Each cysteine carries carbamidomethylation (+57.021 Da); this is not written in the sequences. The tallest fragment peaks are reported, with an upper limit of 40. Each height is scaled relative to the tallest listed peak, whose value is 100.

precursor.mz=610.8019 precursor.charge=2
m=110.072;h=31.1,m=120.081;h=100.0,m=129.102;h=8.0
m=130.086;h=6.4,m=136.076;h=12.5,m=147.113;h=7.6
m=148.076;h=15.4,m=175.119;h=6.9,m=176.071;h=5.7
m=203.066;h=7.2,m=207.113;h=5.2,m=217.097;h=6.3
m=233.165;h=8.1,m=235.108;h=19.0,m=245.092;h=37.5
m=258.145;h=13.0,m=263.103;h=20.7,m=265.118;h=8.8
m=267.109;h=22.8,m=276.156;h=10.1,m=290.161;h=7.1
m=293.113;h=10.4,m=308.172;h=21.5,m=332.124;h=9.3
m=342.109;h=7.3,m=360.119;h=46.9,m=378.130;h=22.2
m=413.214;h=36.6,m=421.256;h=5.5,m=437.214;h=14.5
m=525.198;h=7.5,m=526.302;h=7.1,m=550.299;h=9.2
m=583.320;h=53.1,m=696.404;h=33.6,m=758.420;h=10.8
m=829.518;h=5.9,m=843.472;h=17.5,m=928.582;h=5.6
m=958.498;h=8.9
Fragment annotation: 147.113 is y1; 276.156 is y2; 413.214 is y3; 526.302 is y4; 583.320 is y5; 696.404 is y6; 843.472 is y7; 958.498 is y8; 176.071 is b1; 263.103 is b2; 378.130 is b3; 525.198 is b4; 129.102 is y1-H2O; 130.086 is y1-NH3; 258.145 is y2-H2O; 245.092 is b2-H2O; 360.119 is b3-H2O; 148.076 is a1; 235.108 is a2; 203.066 is internal-SD; 267.109 is internal-HE; 308.172 is internal-GLH; 421.256 is internal-LGLH; 437.214 is internal-GLHE; 110.072 is imm(H); 120.081 is imm(F)
Proposed sequence: [+27.9949]-FSDFLGLHEK
ID confidence: 90%
Modified residues: formylation on the N-terminus
Elemental formula: C57H81N13O17
Calculated mass: 1219.5873 Da
Mass error: +1.6 ppm
Share of listed intensity explained: 84%
Cleavages seen: 9 of 9
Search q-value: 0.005
Observed mass: 1219.589 Da

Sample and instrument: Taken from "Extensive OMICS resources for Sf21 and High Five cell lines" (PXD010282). Organisms in this study: Spodoptera frugiperda and Trichoplusia ni. Sample details: strain: Sf21; material: cells; extract: tryptic peptides, high pH reversed-phase prefractionated; method: MaxQuant Andromeda peak list, HCD FTMS. Proteolytic enzyme: trypsin. Processing: isotope clusters collapsed and converted to charge 1; other peaks left as measured.